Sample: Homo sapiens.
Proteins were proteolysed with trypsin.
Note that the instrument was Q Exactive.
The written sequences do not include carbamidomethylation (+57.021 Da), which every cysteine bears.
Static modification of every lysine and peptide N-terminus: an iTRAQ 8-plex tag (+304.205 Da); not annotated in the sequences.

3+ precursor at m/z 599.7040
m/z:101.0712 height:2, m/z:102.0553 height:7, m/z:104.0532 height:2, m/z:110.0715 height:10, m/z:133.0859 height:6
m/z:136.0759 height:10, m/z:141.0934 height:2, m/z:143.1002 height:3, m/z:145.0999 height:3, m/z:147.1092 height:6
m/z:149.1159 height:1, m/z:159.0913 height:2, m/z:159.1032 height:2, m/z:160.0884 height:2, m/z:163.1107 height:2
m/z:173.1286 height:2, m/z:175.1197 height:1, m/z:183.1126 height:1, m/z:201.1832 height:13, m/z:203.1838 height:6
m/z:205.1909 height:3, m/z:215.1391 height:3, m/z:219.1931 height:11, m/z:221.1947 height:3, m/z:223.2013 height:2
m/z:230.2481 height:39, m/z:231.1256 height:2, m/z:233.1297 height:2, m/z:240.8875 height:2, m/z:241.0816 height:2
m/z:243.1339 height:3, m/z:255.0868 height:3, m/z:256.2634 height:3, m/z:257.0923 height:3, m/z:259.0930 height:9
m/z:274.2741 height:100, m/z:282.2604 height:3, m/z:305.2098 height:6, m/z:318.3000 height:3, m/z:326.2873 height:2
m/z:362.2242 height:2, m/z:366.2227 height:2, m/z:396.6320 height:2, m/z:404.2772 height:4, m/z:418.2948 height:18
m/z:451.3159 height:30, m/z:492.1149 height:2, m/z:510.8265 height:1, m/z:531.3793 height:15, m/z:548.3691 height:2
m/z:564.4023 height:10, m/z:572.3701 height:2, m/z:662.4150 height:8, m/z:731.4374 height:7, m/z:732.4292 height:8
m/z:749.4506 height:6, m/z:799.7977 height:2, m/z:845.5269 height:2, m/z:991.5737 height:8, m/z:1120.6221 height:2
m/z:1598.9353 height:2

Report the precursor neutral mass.
Mass (neutral) 1796.090 Da, computed as (m/z − 1.00728) × 3.

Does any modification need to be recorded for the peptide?
Modifications to report: none.

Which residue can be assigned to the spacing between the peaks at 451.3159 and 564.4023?
The gap comes to 113.0864. The residue that fits is leucine or isoleucine (L/I), residue mass 113.0841.

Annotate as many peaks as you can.
- y1, 451.3159
- y2, 564.4023
- b1, 418.2948
- b2, 531.3793
- b3, 662.4150
- b4, 749.4506
- b6, 991.5737
- b7, 1120.6221
- b4-H2O, 731.4374
- Imm-E, 102.0553
- Imm-M, 104.0532
- intact tag, 305.2098

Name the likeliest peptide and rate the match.
1. LLMSLEELIK 99%

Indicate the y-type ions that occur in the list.
y1 and y2.

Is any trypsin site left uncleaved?
There are none.